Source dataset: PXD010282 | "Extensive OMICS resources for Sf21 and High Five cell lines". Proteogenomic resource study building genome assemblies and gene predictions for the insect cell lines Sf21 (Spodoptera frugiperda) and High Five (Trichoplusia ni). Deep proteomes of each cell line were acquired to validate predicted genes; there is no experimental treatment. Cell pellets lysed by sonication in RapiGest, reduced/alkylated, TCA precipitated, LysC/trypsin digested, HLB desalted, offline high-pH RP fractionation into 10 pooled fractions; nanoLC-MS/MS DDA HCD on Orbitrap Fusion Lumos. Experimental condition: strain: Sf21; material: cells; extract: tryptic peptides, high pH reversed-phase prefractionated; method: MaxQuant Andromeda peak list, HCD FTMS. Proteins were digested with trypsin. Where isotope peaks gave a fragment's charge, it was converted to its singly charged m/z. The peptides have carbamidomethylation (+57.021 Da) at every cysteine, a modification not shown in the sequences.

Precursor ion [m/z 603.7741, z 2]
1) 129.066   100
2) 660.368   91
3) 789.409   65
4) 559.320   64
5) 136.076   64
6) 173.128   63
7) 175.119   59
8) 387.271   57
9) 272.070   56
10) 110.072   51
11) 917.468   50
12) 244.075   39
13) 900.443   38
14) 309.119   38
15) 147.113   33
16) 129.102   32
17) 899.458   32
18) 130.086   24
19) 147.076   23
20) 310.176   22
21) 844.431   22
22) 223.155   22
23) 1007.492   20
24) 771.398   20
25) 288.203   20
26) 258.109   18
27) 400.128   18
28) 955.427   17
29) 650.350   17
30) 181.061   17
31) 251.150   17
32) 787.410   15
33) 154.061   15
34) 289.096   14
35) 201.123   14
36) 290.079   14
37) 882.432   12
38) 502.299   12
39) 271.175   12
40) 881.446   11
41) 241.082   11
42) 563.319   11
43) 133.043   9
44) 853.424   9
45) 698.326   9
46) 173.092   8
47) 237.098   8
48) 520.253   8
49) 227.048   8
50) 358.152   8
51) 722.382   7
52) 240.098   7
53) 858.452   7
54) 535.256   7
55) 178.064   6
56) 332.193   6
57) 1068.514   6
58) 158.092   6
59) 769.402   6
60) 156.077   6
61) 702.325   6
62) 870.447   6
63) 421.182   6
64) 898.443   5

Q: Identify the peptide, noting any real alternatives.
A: ECQETGDVIR (prob. 99%)

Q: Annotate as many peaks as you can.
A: 175.119 y1 | 288.203 y2 | 387.271 y3 | 502.299 y4 | 559.320 y5 | 660.368 y6 | 789.409 y7 | 917.468 y8 | 290.079 b2 | 158.092 y1-NH3 | 271.175 y2-NH3 | 771.398 y7-H2O | 899.458 y8-H2O | 900.443 y8-NH3 | 272.070 b2-H2O | 400.128 b3-H2O | 240.098 QE-H2O internal | 258.109 QE internal | 289.096 CQ internal | 133.043 immonium C(cam)

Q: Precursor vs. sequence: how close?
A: From the calculated m/z, 603.7746, an error of -0.8 ppm follows.

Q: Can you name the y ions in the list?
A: y1, y2, y3, y4, y5, y6, y7 and y8.

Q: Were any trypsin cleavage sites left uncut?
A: Zero.